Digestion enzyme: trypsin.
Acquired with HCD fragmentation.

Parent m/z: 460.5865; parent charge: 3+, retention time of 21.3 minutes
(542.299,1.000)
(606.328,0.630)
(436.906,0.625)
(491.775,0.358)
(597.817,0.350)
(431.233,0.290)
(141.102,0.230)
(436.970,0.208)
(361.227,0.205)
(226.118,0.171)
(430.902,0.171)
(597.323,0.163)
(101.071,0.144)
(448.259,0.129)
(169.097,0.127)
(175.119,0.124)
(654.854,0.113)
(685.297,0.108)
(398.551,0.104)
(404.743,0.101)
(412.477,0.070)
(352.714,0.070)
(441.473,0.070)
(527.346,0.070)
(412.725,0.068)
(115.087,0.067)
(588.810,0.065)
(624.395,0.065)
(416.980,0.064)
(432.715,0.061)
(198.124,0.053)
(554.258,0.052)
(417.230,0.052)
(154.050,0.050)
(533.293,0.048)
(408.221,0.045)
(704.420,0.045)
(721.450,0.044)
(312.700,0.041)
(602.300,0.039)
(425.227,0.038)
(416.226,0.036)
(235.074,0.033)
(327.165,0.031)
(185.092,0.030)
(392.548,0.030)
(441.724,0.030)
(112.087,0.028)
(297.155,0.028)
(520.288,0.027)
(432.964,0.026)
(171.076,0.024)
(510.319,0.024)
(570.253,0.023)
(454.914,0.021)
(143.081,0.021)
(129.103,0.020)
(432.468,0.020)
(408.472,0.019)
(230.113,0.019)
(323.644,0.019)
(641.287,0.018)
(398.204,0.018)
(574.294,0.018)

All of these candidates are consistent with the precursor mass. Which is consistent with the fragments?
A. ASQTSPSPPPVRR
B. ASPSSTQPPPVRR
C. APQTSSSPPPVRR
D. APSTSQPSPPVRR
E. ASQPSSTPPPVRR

Option: C; peptide: APQTSSSPPPVRR. A count of matched b and y ions gives 8 for A, 7 for B, 15 for C, 8 for D and 7 for E.

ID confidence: confident
Peak labels: {"101.07": "immonium Q", "112.09": "immonium R-NH3", "141.10": "a2", "169.10": "b2", "175.12": "y1", "185.09": "internal SP", "198.12": "internal PQ-CO", "226.12": "internal PQ", "230.11": "internal QT", "297.16": "b3", "312.70": "y5^2", "327.17": "internal PQT", "352.71": "y6-NH3^2", "361.23": "y6^2", "398.20": "b4", "404.74": "y7^2", "436.91": "y12^3", "448.26": "y8^2", "454.91": "precursor-NH3^3", "491.78": "y9^2", "510.32": "y4-NH3", "527.35": "y4", "533.29": "y10-H2O^2", "542.30": "y10^2", "554.26": "b6-H2O", "597.32": "y11-H2O^2", "597.82": "y11-NH3^2", "606.33": "y11^2", "624.40": "y5", "641.29": "b7-H2O", "654.85": "y12^2", "704.42": "y6-NH3", "721.45": "y6"}